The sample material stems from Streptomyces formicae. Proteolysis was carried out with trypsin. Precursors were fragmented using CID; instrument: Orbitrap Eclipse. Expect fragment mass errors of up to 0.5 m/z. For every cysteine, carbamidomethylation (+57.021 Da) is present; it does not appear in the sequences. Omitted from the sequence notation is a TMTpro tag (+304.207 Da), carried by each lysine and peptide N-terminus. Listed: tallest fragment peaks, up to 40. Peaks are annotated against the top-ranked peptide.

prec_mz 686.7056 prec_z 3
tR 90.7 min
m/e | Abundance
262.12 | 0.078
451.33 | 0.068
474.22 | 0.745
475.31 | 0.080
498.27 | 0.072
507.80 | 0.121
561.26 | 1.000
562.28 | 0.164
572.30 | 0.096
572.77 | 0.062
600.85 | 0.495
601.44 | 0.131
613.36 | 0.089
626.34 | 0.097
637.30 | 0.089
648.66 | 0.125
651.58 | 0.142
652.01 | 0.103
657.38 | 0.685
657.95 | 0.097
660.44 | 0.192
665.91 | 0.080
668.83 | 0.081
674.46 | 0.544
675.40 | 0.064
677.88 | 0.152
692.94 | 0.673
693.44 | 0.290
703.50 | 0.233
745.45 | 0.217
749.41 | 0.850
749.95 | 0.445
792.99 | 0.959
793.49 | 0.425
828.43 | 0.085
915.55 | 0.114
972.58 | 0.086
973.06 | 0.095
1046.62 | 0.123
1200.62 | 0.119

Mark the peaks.
y2 (262.12), y4 (474.22), y5 (561.26), y6 (674.46), y7 (745.45), b4 (703.50), b7++ (507.80), b9 (1200.62), b9++ (600.85), b10++ (657.38), b11++ (692.94), b12++ (749.41), b13++ (792.99), b10-H2O++ (648.66), y9 or b6 (915.55), y4 M+1 (475.31), y5 M+1 (562.28), y6 M+1 (675.40)

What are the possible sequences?
1. LDGLPDVEGLALSPDSR - 99%